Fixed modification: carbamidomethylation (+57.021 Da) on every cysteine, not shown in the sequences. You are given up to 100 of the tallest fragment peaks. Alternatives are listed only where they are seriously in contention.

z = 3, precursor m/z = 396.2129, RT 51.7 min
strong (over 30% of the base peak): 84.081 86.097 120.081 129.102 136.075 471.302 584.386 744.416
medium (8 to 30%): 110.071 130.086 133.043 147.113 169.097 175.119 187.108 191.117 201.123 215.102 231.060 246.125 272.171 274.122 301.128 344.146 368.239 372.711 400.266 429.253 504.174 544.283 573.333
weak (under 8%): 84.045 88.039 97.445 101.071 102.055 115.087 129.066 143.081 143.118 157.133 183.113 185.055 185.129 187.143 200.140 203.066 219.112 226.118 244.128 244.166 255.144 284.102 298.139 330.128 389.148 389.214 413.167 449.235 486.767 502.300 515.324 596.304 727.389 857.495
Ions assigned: 86.10 -> immonium L/I | 744.42 -> y6 | 84.08 -> immonium K-NH3 | 272.17 -> y2 | 372.71 -> y6^2+ | 133.04 -> immonium C(cam) | 544.28 -> y9^2+ | 187.11 -> a2 | 175.12 -> y1 | 429.25 -> y7^2+ | 344.15 -> internal DDI | 215.10 -> b2 | 255.14 -> y2-NH3 | 857.50 -> y7 | 727.39 -> y6-NH3 | 330.13 -> b3 | 486.77 -> y8^2+ | 88.04 -> immonium D
Candidate sequences: {"VDDIIKCAPR": "very strong, 98%"}
Precursor error: -0.6 ppm
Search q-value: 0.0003
Protein: CCT-beta (PBANKA_0405200, A0A509AFC2)
Species: Plasmodium berghei
Observed mass: 1185.617 Da

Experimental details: Digestion of the proteins employed trypsin. The instrument in this experiment was Q Exactive Plus.